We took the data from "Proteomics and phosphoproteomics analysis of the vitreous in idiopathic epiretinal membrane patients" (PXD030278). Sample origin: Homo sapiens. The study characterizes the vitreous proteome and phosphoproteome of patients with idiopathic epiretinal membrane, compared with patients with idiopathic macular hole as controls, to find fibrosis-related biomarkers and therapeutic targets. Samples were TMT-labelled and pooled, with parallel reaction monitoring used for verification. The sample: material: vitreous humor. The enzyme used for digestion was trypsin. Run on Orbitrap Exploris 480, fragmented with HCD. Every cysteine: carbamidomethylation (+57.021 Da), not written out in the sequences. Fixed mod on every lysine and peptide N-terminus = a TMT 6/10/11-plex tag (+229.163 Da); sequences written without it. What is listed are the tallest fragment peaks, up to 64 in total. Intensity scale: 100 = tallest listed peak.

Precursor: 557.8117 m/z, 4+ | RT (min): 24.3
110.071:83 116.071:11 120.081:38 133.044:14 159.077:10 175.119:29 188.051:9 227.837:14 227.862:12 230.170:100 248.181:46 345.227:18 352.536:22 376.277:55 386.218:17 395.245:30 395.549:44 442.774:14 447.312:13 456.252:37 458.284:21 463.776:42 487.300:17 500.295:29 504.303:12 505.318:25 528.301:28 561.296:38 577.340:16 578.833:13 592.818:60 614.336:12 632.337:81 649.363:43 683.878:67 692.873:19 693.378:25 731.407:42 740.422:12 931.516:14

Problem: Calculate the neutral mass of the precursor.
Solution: Applying (m/z − 1.00728) × 4 yields 2227.218 Da.

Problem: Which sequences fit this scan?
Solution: SKDHEELSLVASEAVR, high

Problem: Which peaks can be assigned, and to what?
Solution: [(175.12, "y1"), (345.23, "y3"), (561.30, "y5"), (632.34, "y6"), (731.41, "y7"), (931.52, "y9"), (395.25, "b3²⁺"), (463.78, "b4²⁺"), (528.30, "b5²⁺"), (352.54, "b5³⁺"), (592.82, "b6²⁺"), (395.55, "b6³⁺"), (649.36, "b7²⁺"), (692.87, "b8²⁺"), (456.25, "y4-H2O"), (614.34, "y6-H2O"), (683.88, "b8-H2O²⁺"), (740.42, "b9-H2O²⁺"), (159.08, "internal AS"), (110.07, "imm(H)"), (230.17, "intact tag"), (693.38, "b8²⁺ isotope")]

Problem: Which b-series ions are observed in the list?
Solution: b3, b4, b5, b6, b7 and b8.

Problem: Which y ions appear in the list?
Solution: y1, y3, y5, y6, y7 and y9.